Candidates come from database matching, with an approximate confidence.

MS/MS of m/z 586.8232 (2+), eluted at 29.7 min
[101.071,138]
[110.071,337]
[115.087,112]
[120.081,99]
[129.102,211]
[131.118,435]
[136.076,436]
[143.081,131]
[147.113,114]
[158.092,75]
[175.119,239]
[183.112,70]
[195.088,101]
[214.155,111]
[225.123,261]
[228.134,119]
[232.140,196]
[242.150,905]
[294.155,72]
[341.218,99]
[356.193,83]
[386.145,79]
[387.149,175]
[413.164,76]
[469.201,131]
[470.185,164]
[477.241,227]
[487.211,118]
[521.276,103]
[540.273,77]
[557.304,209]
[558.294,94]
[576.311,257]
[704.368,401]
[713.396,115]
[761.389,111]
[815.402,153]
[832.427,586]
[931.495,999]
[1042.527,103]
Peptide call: LQVQQVNTSR
Estimated probability: 99%
PTMs: none | Theoretical neutral mass: 1171.6309 Da | Precursor mass error: +0.8 ppm | Bond coverage: 6 of 9 | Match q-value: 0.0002 | Protein match: RNA exonuclease 4 (Dmel\CG6833, Q9VUC3) | Protein positions: 57-66 | Taxon: Drosophila melanogaster | Measured neutral mass: 1171.632 Da | Residues whose order the peaks leave open: L1-Q2, N7-S9
Fragment ions:
101.071	Imm-Q
158.092	y1-NH3
175.119	y1
214.155	a2
225.123	b2-NH3
228.134	internal QV
242.150	b2
341.218	b3
356.193	internal QVQ
477.241	y4
521.276	y9-H2O^2
558.294	y5-H2O
576.311	y5
704.368	y6
815.402	y7-NH3
832.427	y7
931.495	y8
1042.527	y9-NH3

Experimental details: Source organism: Drosophila melanogaster. Digestion was done with trypsin. Peptides were fragmented with HCD and the spectra were recorded on Q Exactive.